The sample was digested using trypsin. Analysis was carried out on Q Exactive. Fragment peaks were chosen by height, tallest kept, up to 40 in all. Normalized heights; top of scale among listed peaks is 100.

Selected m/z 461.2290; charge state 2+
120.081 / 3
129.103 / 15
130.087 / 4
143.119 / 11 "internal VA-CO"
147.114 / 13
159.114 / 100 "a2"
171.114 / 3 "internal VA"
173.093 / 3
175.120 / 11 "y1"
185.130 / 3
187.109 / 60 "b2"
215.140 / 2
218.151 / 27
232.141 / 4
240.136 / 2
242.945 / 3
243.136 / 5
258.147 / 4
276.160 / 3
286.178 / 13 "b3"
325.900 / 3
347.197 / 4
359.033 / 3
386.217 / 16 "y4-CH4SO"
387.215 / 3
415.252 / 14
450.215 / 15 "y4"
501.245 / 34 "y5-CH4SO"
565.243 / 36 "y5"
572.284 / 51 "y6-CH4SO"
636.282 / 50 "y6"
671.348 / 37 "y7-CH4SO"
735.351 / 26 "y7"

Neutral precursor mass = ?
It comes to 920.443 Da, via (m/z − 1.00728) × 2.

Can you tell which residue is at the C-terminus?
R = arginine.

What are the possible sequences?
{"SVVAN(deam)GM(ox)AR": "99%"}